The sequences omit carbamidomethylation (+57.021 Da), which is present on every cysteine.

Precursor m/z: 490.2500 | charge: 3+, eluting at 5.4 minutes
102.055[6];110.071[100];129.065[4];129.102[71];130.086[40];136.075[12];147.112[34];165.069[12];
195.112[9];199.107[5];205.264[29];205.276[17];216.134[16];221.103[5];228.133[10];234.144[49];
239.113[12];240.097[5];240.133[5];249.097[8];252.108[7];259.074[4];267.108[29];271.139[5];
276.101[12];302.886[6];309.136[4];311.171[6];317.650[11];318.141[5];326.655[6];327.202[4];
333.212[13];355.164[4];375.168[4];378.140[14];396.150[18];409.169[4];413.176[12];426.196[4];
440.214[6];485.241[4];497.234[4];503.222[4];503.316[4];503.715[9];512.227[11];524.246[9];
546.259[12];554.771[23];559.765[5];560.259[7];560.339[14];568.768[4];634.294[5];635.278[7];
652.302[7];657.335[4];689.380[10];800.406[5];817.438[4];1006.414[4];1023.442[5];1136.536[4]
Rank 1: HEEKQQEGGIVSK 99%
Modified residues: none
Theoretical neutral mass: 1467.7318 Da
Matched intensity: 72%
Cleavages seen: 11 of 12
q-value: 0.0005
Organism: Mus musculus
Peaks accounted for: imm(E) (102.055), imm(H) (110.071), y1-18 (129.102), y1-17 (130.086), y1 (147.112), y2-18 (216.134), internal GGI (228.133), y2 (234.144), a2 (239.113), b2-18 (249.097), b2 (267.108), b5-18^2+ (317.650), b5-17^2+ (318.141), b5^2+ (326.655), internal GGIV (327.202), y3 (333.212), b3-18 (378.140), b3 (396.150), b9-18^2+ (503.222), y5 (503.316), b9-17^2+ (503.715), b9^2+ (512.227), b4 (524.246), b10-18^2+ (559.765), b10-17^2+ (560.259), y6 (560.339), b10^2+ (568.768), b5-18 (634.294), b5-17 (635.278), b5 (652.302), y12-18^2+ (657.335), y7 (689.380), y8-17 (800.406), y8 (817.438), b9-17 (1006.414), b9 (1023.442), b10 (1136.536)

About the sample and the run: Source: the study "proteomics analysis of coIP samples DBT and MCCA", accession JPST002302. Organism: Mus musculus. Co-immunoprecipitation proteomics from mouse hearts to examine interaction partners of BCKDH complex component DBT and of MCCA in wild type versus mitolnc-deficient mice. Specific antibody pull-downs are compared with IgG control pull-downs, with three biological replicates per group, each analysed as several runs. Conditions of this sample: genotype: wild type; treatment: anti-MCCA antibody pull-down. Protease used: trypsin. For these measurements the instrument was Q Exactive and fragmentation was done by HCD.